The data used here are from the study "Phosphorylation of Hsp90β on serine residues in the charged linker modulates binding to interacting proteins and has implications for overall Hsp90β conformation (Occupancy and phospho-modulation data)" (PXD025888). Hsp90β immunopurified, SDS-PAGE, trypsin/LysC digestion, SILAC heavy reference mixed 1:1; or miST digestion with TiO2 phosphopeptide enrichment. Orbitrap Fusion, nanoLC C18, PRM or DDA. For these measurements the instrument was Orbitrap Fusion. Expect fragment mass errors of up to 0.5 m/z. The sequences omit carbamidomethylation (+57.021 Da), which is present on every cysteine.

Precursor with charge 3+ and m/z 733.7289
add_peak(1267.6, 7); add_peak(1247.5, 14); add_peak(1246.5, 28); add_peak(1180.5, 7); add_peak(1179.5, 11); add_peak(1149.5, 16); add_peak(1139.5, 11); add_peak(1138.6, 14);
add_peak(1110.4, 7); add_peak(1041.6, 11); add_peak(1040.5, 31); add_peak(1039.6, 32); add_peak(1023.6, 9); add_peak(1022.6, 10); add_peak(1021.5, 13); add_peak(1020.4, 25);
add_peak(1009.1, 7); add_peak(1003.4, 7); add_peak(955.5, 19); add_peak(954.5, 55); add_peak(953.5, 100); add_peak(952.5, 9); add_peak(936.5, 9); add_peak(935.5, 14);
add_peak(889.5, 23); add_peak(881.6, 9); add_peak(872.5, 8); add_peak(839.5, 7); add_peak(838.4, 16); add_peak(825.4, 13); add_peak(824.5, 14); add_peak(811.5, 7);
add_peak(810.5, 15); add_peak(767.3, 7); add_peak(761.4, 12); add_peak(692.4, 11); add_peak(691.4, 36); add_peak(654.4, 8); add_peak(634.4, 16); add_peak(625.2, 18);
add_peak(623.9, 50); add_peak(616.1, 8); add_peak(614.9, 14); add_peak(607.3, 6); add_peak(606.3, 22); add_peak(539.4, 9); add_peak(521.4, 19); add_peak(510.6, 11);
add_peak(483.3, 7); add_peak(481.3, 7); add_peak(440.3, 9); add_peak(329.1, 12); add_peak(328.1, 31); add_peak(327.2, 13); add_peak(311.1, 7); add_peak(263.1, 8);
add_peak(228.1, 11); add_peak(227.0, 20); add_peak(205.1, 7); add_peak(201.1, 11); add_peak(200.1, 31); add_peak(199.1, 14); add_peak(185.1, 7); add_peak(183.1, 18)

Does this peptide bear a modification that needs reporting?
Yes, modified as follows: a heavy SILAC label on R1, a heavy SILAC label on R15 and a heavy SILAC label on K19.

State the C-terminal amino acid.
Lysine (K)

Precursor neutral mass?
The value is 2198.165 Da, the product of (m/z − 1.00728) and 3.

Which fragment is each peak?
| m/z | ion |
|---|---|
| 481.3 | y4+ |
| 761.4 | y6+ +NR[Label:13C(6)15N(4)] |
| 889.5 | y7+ +Q |
| 1020.4 | y8+ +M |
| 510.6 | y8++ |
| 1149.5 | y9+ +E |
| 1246.5 | y10+ +P |
| 623.9 | y10++ |
| 521.4 | b5+ |
| 634.4 | b6+ +L |
| 691.4 | b7+ +G |
| 838.4 | b8+ +F |
| 953.5 | b9+ +D |
| 1179.5 | b11+ +PE |
| 872.5 | y7-NH3+ |
| 1003.4 | y8-NH3+ |
| 614.9 | y10-H2O++ |
| 263.1 | b2-NH3+ |
| 810.5 | a8+ |
| 606.3 | a6+ or b16+++ |
| 692.4 | b7+ M+1 |
| 839.5 | b8+ M+1 |
| 954.5 | b9+ M+1 |
| 1021.5 | y8+ M+1 |
| 1180.5 | b11+ M+1 |
| 1247.5 | y10+ M+1 |

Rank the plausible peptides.
R[Label:13C(6)15N(4)]ILAGLGFDPEMQNR[Label:13C(6)15N(4)]PTQK[Label:13C(6)15N(2)]
Reliability: 99%
Other contenders: nothing close

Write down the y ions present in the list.
y4, y6, y7, y8, y9 and y10.

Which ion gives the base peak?
The peak at m/z 953.5 is b9+: the first 9 residues (RILAGLGFD), charge 1+.

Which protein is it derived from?
ATP-binding cassette sub-family F member 1 (ABCF1, Q8NE71), residues 433 to 451.